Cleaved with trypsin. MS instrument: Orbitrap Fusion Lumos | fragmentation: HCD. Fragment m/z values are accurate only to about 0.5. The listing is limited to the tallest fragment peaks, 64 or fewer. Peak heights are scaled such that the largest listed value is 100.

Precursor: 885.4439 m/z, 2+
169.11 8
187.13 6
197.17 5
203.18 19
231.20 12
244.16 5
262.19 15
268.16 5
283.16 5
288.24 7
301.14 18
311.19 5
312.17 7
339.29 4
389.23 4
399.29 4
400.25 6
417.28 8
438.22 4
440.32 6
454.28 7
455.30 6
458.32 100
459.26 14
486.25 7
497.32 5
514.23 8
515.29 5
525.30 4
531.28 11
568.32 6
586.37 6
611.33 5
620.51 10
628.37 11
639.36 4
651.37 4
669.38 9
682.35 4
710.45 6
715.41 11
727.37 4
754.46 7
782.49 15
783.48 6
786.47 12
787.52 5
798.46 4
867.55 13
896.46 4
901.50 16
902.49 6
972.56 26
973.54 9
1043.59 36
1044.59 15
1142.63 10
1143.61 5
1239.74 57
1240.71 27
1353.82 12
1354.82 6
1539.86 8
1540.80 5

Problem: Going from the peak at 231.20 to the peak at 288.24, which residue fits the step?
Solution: Gap: 57.04 | Match: glycine (G) | Residue mass: 57.02

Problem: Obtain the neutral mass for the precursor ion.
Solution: Applying (m/z − 1.00728) × 2 yields 1768.873 Da.

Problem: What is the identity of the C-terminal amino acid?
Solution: Lysine, written K.

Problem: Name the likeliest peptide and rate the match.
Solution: MVGENPVAADASGIPVDK (confidence 99%)

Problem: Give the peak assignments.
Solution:
203.18,a2
231.20,b2
244.16,y2-H2O
262.19,y2
288.24,b3
389.23,a4
399.29,b4-H2O
400.25,b4-NH3
417.28,b4
440.32,y4-H2O
458.32,y4
459.26,y4 iso1
514.23,b5-NH3
531.28,b5
620.51,y13^2
628.37,b6 or y6
710.45,b7-NH3
715.41,y7
727.37,b7
786.47,y8
787.52,y8 iso1
798.46,b8
901.50,y9
902.49,y9 iso1
972.56,y10
973.54,y10 iso1
1043.59,y11
1044.59,y11 iso1
1142.63,y12
1143.61,y12 iso1
1239.74,y13
1240.71,y13 iso1
1353.82,y14
1354.82,y14 iso1
1539.86,y16
1540.80,y16 iso1

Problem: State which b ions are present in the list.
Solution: b2, b3, b4, b5, b7 and b8.

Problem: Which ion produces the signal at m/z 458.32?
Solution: For m/z 458.32, the assignment is y4: the last 4 residues (PVDK), charge 1+.

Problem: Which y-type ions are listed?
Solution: y2, y4, y7, y8, y9, y10, y11, y12, y13, y14 and y16.